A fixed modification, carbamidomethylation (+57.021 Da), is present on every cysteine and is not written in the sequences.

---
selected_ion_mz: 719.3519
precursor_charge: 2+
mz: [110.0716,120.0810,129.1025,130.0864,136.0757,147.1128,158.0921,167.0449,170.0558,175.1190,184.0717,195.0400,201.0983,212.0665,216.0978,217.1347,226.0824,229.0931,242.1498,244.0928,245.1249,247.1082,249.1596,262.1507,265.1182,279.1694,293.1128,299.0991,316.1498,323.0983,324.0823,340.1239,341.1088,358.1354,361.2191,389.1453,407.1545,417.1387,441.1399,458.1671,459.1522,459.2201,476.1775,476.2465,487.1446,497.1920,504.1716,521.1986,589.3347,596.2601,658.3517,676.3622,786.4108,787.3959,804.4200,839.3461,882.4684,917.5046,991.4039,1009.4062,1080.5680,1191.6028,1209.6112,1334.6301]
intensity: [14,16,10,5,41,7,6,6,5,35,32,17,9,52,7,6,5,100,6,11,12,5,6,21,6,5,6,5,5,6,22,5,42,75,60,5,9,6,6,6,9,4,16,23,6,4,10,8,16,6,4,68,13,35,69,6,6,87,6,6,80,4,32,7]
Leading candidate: NNEYLQSLDVSR
ID confidence: 99%
Formula: C60H96N18O23 | Calculated mass: 1436.6896 Da | Explained intensity: 79% | Backbone bonds with an ion: 10 of 11 | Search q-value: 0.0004 | Measured neutral mass: 1436.689 Da | Order taken from the database: none
Labelled peaks: 136.0757: Y immonium, 158.0921: y1-NH3, 175.1190: y1, 201.0983: a2, 212.0665: b2-NH3, 216.0978: internal QS, 226.0824: internal NE-H2O, 229.0931: b2, 242.1498: internal LQ, 244.0928: internal NE, 245.1249: y2-NH3, 262.1507: y2, 265.1182: internal EY-CO, 293.1128: internal EY, 316.1498: internal SLD, 340.1239: b3-H2O, 341.1088: b3-NH3, 358.1354: b3, 361.2191: y3, 389.1453: internal NEY-H2O, 407.1545: internal NEY, 459.2201: y4-NH3, 476.2465: y4, 504.1716: b4-NH3, 521.1986: b4, 589.3347: y5, 658.3517: y6-H2O, 676.3622: y6, 786.4108: y7-H2O, 787.3959: y7-NH3, 804.4200: y7, 917.5046: y8, 1080.5680: y9, 1191.6028: y10-H2O, 1209.6112: y10

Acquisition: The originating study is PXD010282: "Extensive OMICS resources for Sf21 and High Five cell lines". The study covers Spodoptera frugiperda and Trichoplusia ni. Conditions of this sample: strain: Sf21; material: cells; extract: tryptic peptides, high pH reversed-phase prefractionated; method: MaxQuant Andromeda peak list, HCD FTMS. Proteolysis was carried out with trypsin. Processing: isotope clusters collapsed and converted to charge 1; other peaks left as measured.